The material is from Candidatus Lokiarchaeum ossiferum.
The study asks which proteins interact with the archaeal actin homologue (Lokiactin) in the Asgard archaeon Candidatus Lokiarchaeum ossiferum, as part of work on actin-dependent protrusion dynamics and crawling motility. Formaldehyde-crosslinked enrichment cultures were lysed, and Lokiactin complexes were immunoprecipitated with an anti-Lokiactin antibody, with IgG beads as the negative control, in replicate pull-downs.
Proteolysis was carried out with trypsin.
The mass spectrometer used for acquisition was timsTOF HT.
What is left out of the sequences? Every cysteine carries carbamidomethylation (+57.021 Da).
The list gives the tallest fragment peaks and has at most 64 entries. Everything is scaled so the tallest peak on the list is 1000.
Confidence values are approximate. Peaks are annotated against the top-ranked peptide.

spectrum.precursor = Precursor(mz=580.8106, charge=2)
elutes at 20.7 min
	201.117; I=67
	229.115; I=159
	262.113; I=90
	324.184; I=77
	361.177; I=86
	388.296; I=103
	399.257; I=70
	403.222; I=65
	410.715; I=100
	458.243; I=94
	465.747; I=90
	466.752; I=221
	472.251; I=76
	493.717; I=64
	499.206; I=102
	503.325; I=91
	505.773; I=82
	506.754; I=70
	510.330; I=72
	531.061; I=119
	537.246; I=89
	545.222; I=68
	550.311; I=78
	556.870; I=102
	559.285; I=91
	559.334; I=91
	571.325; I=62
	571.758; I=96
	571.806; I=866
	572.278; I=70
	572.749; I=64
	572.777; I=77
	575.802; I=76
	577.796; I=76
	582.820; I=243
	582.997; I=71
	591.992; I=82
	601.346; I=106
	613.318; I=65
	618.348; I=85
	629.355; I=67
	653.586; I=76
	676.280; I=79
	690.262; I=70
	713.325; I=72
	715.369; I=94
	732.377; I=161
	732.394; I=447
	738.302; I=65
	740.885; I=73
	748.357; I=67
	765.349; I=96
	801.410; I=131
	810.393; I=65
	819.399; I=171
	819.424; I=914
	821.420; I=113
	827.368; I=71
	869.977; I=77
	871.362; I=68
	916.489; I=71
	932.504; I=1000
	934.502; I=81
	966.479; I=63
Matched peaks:
- 388.296: y3
- 503.325: y4
- 618.348: y5
- 732.394: y6
- 819.424: y7
- 932.504: y8
- 466.752: y8(2+)
- 229.115: b2
- 715.369: y6-17
- 801.410: y7-18
- 458.243: y8-17(2+)
- 571.806: p-18(2+)
Candidates: {"EVLSNDDIKK": "99%"}
Elemental formula: C49H85N13O19
Theoretical neutral mass: 1159.6085 Da
Error: -1.6 ppm
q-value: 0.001
Protein match: B box-type domain-containing protein (NEF87_002238, A0ABY6HR17)
Precursor neutral mass: 1159.607 Da
Order not fixed by the main ion series: E1-V2, I8-K10